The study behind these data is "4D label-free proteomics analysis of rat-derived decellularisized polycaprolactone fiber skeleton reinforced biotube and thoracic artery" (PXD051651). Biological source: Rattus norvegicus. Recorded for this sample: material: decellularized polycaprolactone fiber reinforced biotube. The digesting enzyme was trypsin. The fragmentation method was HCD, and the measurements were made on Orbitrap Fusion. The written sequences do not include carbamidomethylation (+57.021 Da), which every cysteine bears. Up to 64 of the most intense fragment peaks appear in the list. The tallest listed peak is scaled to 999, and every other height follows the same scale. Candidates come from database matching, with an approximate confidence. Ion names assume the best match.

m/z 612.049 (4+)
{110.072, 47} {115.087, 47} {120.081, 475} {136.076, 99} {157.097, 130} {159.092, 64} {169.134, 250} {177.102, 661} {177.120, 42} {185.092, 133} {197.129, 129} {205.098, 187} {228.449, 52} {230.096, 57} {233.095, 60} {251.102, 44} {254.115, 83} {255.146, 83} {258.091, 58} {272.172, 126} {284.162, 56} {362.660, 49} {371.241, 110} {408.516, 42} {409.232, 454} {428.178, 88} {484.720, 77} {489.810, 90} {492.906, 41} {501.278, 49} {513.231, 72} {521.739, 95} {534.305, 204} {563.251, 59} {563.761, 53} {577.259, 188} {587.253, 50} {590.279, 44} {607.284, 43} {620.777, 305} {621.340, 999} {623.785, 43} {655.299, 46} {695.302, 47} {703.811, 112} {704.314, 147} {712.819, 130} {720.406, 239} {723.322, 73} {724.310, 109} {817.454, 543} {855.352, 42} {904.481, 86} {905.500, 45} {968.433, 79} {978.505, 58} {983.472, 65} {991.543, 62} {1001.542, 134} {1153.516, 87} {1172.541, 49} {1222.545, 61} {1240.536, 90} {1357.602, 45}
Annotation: 621.340 is y(5), 177.102 is a(2), 817.454 is y(7), 120.081 is imm. F, 409.232 is y(7)²⁺, 169.134 is int. PV-CO, 720.406 is y(6), 534.305 is y(4), 205.098 is b(2), 1001.542 is y(9), 185.092 is int. SP, 157.097 is int. SP-CO, 197.129 is int. PV, 272.172 is y(2), 371.241 is y(3), 724.310 is int. PCSLEH, 136.076 is imm. Y, 904.481 is y(8), 255.146 is y(2)-NH3, 233.095 is int. SY-H2O, 258.091 is int. PC, 230.096 is int. PC-CO, 284.162 is int. SPV, 587.253 is int. PCSLE, 1172.541 is b(10), 501.278 is y(9)²⁺, 110.072 is imm. H, 1357.602 is b(12), 251.102 is int. SY
Sequence: GFPCSLEHMLGQSPSPVSYVPR
Estimated confidence: secure, 99%
Other candidates: none close
Elemental formula: C108H165N29O32S2 | Calculated monoisotopic mass: 2444.1617 Da | Bonds covered: 11 of 21 | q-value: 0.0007 | Precursor neutral mass: 2444.167 Da | Stretches of unproven order: G1-F2, P3-L10, G11-Q12, P21-R22